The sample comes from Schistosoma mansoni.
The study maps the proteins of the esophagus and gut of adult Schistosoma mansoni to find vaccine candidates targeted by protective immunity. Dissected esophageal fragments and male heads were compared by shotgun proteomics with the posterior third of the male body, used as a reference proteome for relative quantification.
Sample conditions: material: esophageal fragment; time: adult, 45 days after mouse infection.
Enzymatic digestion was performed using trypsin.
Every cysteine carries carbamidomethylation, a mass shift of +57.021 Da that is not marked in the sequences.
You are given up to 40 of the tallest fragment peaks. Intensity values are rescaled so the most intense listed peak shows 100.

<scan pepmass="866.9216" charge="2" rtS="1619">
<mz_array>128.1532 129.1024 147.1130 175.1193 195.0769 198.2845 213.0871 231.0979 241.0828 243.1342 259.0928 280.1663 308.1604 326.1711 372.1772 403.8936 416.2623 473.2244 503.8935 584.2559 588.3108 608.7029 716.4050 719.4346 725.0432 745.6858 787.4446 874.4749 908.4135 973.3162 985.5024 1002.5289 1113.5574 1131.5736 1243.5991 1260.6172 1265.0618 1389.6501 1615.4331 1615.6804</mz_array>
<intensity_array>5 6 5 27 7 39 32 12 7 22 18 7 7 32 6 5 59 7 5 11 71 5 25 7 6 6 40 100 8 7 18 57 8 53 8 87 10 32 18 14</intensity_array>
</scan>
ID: ETLEEEQSAKGDLQR
Chance of being right: 99%
Elemental formula: C70H117N21O30
Mass error: +0.6 ppm
Explained intensity: 81%
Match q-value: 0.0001
Neutral mass: 1731.829 Da
Labelled peaks: y1 175.1193 | b2-H2O 213.0871 | b2 231.0979 | internal-EE-H2O 241.0828 | internal-LE 243.1342 | internal-EE 259.0928 | b3-H2O 326.1711 | internal-LEE 372.1772 | y3 416.2623 | b4 473.2244 | b5-H2O 584.2559 | y5 588.3108 | y6 716.4050 | y7 787.4446 | y8 874.4749 | y9-NH3 985.5024 | y9 1002.5289 | y10-H2O 1113.5574 | y10 1131.5736 | y11-NH3 1243.5991 | y11 1260.6172 | y12 1389.6501